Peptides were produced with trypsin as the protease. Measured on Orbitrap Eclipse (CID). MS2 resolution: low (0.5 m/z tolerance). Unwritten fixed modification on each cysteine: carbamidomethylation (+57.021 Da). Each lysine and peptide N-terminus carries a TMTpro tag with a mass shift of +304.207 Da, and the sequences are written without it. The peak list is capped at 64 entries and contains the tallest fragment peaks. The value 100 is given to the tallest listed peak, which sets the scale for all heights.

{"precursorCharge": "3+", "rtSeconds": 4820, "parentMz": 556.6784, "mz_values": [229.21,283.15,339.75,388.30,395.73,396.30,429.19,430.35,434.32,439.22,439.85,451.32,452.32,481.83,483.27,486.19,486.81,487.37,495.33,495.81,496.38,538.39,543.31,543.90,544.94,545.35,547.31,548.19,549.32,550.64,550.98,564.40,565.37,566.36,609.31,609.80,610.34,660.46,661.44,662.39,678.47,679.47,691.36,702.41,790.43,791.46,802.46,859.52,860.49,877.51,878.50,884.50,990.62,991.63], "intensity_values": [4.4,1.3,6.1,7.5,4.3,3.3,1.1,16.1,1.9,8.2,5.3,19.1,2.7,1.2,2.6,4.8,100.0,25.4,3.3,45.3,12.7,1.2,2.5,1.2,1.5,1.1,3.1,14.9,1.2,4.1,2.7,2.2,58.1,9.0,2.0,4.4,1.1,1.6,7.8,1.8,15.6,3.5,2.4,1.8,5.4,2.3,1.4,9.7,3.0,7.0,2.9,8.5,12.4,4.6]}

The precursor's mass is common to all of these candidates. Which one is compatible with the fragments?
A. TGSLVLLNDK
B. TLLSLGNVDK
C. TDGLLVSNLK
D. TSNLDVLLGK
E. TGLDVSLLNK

E, sequence TGLDVSLLNK. Series b and y, matched ions: 3 for A, 2 for B, 7 for C, 1 for D and 12 for E.

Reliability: very strong
Marked peaks: y3++ = 339.75, b5++ = 395.73, b6-H2O++ = 430.35, b6++ = 439.22, y1 = 451.32, y1 iso1 = 452.32, b7-H2O++ = 486.81, b7++ = 495.81, b8-H2O++ = 543.31, y2 = 565.37, y2 iso1 = 566.36, y3-NH3 = 661.44, y3-NH3 iso1 = 662.39, y3 = 678.47, y3 iso1 = 679.47, b4 = 691.36, b5 = 790.43, b6-H2O = 859.52, b6-H2O iso1 = 860.49, b6 = 877.51, b7 = 990.62, b7 iso1 = 991.63